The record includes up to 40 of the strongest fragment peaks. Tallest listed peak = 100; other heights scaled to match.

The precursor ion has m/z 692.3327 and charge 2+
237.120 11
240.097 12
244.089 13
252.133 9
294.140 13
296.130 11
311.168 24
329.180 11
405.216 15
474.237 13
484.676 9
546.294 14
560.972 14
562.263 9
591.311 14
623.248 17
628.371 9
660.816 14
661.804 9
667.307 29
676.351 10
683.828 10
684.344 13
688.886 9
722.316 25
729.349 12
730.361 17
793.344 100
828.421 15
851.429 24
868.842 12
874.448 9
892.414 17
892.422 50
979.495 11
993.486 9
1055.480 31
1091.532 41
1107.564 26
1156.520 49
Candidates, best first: {"NLTYVAVM[+15.9949]EGDR": "secure, 99%"}
Chemical formula: C58H94N16O21S | Matched intensity: 49% | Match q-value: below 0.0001 | Protein match: Lipoprotein (CCNA_02379, A0A0H3CBX8)
What each peak is: 311.168 b3-H2O, 329.180 b3, 474.237 b4-H2O, 591.311 b5, 623.248 y5, 683.828 precursor-NH3^2, 722.316 y6, 729.349 y7-CH4SO, 793.344 y7, 828.421 y8-CH4SO, 892.422 y8, 1055.480 y9, 1156.520 y10

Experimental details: The biological material was derived from Caulobacter vibrioides NA1000. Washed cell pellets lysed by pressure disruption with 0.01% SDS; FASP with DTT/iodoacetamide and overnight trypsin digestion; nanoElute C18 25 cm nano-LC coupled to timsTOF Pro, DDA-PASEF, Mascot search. Sample details: strain: NA1000; material: whole cells. The proteins had been digested by trypsin. Mass spectrometer: timsTOF Pro.